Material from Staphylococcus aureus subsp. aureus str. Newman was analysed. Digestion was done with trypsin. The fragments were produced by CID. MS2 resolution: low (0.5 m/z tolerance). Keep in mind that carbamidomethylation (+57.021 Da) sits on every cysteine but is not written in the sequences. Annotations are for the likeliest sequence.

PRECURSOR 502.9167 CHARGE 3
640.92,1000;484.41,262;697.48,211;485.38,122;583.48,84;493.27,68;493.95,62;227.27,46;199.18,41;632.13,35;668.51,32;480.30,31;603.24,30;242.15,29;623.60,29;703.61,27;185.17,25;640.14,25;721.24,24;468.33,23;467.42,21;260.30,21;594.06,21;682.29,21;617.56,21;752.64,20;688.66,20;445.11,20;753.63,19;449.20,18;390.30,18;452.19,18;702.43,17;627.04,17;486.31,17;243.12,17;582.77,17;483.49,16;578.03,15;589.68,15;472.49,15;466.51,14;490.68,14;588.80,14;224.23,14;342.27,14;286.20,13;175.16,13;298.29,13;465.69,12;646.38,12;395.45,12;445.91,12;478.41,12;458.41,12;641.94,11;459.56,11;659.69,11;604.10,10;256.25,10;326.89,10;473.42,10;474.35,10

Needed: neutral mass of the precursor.
In daltons, 1505.728, from (m/z − 1.00728) × 3.

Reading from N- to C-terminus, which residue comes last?
Residue: arginine (R).

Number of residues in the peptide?
12 residues long.

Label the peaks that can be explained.
583.48: y9^2, 640.92: y10^2 +D, 697.48: y11^2 +L, 227.27: b2 +IL, 199.18: a2

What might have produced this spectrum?
#1 ILDYVNHFDSQR - almost certain

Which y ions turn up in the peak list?
y9, y10 and y11.

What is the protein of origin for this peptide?
Glycosyl transferase, group 1 family protein (NWMN_0527, A0A0H3KB58), residues 121 to 132.

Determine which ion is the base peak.
The m/z 640.92 peak is y10^2, meaning the last 10 residues (DYVNHFDSQR), charge 2+.

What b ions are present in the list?
b2.